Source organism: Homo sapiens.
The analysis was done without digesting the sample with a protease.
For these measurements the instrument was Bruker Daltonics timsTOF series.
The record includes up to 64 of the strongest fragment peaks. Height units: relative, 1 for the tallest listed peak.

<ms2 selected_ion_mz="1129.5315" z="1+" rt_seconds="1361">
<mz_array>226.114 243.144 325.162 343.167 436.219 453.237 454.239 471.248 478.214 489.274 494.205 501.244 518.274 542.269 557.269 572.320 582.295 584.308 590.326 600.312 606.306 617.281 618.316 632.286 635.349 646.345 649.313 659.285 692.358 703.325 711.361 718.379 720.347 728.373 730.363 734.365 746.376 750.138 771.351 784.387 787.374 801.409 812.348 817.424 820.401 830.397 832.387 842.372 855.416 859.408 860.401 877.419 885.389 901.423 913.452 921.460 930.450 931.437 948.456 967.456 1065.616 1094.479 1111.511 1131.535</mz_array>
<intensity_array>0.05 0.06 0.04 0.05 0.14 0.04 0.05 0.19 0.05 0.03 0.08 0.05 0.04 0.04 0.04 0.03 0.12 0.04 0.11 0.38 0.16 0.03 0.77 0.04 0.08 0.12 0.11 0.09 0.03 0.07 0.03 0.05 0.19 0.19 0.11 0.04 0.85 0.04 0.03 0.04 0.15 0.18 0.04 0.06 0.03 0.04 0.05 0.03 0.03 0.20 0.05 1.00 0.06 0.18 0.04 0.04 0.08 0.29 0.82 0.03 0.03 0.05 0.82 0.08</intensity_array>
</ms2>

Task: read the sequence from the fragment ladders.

Precursor (1+) at m/z 1129.5315: neutral mass 1128.524 Da.

The y series is read from the C-terminus and starts from water plus a proton (19.018):
y? 659.285: +640.267 = a gap of unknown composition
y? 787.374: +128.089 = K
y? 901.423: +114.049 = N
From the last y ion to the whole peptide (MH+): 228.11 = a gap consistent with D + L/I, or E + V, or M + P

The b ions, taken from the N-terminus, build up from a proton (1.007):
b? 343.167: +342.160 = a gap of unknown composition
b? 471.248: +128.081 = K
b? 618.316: +147.068 = F
b? 746.376: +128.060 = Q
b? 877.419: +131.043 = M
b? 948.456: +71.037 = A
Step from the last b ion to MH+ less water: 163.06 = Y

Partial sequence: <gap 228.11>NKFQMAY.

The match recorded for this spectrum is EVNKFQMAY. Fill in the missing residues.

Gap 228.11 -> EV (228.111)
Total: 1128.527 Da calculated, 1128.524 Da from the precursor.

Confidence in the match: secure
Peak annotations: 659.285 [y5]; 787.374 [y6]; 901.423 [y7]; 343.167 [b3]; 471.248 [b4]; 618.316 [b5]; 746.376 [b6]; 877.419 [b7]; 948.456 [b8]; 494.205 [y4-H2O]; 453.237 [b4-H2O]; 454.239 [b4-NH3]; 600.312 [b5-H2O]; 728.373 [b6-H2O]; 859.408 [b7-H2O]; 860.401 [b7-NH3]; 930.450 [b8-H2O]; 931.437 [b8-NH3]; 590.326 [a5]; 718.379 [a6]; 1111.511 [precursor-H2O]; 243.144 [int. NK]; 478.214 [int. FQMA]; 489.274 [int. VNKF]; 518.274 [int. NKFQ]